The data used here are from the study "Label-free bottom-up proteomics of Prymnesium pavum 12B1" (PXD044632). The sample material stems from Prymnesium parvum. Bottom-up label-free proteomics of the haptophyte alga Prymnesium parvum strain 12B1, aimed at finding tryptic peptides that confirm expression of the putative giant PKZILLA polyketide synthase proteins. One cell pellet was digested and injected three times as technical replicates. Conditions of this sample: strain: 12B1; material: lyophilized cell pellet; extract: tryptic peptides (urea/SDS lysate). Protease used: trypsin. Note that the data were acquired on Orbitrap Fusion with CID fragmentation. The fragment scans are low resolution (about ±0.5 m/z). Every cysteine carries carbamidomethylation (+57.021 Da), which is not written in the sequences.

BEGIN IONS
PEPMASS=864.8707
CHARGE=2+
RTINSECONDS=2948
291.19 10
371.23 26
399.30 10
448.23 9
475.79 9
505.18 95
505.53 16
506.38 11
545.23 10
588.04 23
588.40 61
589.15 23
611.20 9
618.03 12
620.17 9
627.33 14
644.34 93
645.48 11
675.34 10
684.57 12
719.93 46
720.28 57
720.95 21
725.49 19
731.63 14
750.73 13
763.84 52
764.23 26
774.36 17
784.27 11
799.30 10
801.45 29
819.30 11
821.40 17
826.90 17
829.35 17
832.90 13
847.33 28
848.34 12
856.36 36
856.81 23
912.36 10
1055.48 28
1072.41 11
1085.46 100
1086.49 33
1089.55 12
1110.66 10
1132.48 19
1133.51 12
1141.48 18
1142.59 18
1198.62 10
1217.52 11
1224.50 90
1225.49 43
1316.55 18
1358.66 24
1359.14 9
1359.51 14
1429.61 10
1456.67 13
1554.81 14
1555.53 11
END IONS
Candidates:
1. RVDASDACYADQAMR 90%
Monoisotopic mass: 1727.7356 Da | Mass error: -5.0 ppm | Intensity explained: 38% | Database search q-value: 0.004 | Neutral mass: 1727.727 Da
Interpreted peaks: b(3) = 371.23, y(4) = 505.18, y(5) = 620.17, b(6)-NH3 = 627.33, b(6) = 644.34, b(6)+i = 645.48, p-H2O^2 = 856.36, y(9) = 1085.46, y(9)+i = 1086.49, b(11) = 1224.50, b(11)+i = 1225.49, y(12) = 1358.66